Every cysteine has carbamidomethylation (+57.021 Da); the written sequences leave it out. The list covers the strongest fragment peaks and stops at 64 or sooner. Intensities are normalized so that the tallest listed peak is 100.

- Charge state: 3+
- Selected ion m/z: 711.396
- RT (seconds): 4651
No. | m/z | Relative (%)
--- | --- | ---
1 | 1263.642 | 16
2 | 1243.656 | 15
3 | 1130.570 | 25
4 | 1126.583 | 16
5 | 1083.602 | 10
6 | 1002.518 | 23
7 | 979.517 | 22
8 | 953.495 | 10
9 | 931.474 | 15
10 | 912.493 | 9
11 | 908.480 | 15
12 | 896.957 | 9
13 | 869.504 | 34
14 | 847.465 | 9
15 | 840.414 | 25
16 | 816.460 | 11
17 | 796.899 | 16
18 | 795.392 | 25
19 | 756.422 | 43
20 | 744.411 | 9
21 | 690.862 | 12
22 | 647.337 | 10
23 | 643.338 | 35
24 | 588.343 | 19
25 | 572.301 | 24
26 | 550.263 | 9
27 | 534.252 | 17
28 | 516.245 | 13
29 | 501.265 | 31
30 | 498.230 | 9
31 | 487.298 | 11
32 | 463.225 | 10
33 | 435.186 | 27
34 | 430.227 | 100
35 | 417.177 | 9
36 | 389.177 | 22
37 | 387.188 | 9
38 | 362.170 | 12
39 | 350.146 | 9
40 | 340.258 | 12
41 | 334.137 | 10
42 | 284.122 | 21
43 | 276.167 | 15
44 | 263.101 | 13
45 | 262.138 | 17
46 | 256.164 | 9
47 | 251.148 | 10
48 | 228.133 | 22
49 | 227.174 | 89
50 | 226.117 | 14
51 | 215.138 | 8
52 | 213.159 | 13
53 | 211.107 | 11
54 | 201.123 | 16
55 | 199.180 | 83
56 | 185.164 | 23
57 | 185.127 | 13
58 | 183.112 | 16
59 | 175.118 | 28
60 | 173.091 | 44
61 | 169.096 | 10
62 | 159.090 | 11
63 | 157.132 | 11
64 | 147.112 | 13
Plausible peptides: {"ILLLSPDHLQADEVTGAIAR": "high, 99%"}
Modifications: none; Chemical formula: C94H158N26O30; Explained intensity: 36%; Source protein: DNA2/NAM7 helicase helicase domain-containing protein (NITMOv2_0128, A0A0K2G6J9); Protein positions: 187-206; Order taken from the database: P6-D7, E13-V14, G16-A19
Fragment matches: y1 +R at 175.12; y5 at 487.30; y6 +T at 588.34; y8 +EV at 816.46; y9 +D at 931.47; y10 +A at 1002.52; y11 +Q at 1130.57; y12 +L at 1243.66; y13++ +H at 690.86; y15++ +PD at 796.90; y16++ +S at 840.41; y17++ +L at 896.96; y18++ +L at 953.50; b2 +IL at 227.17; b3 +L at 340.26; b19++ at 979.52; a2 at 199.18; int. AIA at 256.16; int. PDH at 350.15; int. EVTG at 387.19; int. PDHL at 463.23
Probable second peptide in the scan: LNPQDAEVHFALGGLYETR (3+), giving b2 at 228.13; y2 at 276.17; y7 at 795.39; y8 at 908.48; y10 at 1126.58; y11 at 1263.64

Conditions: The origin of the sample is Nitrospira moscoviensis. Digest: trypsin. Instrument | Q Exactive.